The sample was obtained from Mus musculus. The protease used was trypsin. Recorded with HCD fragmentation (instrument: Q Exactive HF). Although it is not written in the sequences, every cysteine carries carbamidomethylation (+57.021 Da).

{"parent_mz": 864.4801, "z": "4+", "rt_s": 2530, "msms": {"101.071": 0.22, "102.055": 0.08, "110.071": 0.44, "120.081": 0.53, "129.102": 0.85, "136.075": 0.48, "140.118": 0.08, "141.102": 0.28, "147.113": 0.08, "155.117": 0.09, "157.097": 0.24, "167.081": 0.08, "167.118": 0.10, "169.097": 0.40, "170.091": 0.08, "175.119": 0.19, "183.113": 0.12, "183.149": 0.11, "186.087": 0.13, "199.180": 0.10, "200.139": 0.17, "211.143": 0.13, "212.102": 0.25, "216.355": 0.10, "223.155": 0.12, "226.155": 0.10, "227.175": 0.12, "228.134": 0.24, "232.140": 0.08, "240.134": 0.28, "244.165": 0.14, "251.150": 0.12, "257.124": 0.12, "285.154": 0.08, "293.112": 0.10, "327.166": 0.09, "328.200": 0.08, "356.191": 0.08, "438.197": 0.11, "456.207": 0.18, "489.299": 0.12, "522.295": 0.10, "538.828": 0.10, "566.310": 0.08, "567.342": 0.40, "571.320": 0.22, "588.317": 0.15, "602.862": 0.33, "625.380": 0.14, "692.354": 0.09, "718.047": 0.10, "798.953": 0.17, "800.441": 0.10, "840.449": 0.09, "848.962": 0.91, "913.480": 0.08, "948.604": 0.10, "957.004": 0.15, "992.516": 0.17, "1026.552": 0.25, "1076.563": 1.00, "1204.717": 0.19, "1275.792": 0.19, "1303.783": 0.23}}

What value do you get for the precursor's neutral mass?
The expression (m/z − 1.00728) × 4 evaluates to 3453.891 Da.

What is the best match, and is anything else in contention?
- GVAGALRPLLQGAVPAASEPPVLDVK(+100.02)RPFLCR - near certain, 99%

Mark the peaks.
1076.563 [y7], 848.962 [y13²⁺], 129.102 [a2], 120.081 [immonium F], 567.342 [b12²⁺], 169.097 [int PA], 602.862 [b13²⁺], 240.134 [int PAA], 141.102 [int PA-CO], 228.134 [b3], 157.097 [b2], 1303.783 [b14], 101.071 [immonium Q], 1204.717 [b13], 175.119 [y1], 1275.792 [a14], 456.207 [int PAASE], 200.139 [a3], 992.516 [y16²⁺], 588.317 [y8²⁺], 957.004 [y15²⁺], 625.380 [b7], 186.087 [int QG], 211.143 [int PL], 257.124 [int QGA], 227.175 [int LL], 183.149 [int PL-CO], 948.604 [b10], 718.047 [y18³⁺], 800.441 [y12²⁺], 199.180 [int LL-CO], 522.295 [int PPVLD], 538.828 [b11²⁺], 327.166 [int PAAS], 840.449 [y13-NH3²⁺], 692.354 [y5], 328.200 [a5], 356.191 [b5], 566.310 [y13³⁺], 913.480 [y14²⁺], 102.055 [immonium E], 285.154 [b4]

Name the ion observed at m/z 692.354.
The signal at m/z 692.354 corresponds to y5, namely the last 5 residues (PFLCR), charge 1+.

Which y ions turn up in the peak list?
y1, y5, y7, y8, y12, y13, y14, y15, y16 and y18.

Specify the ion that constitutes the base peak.
The peak at m/z 1076.563 is the ion y7, which here means the last 7 residues (KRPFLCR), charge 1+.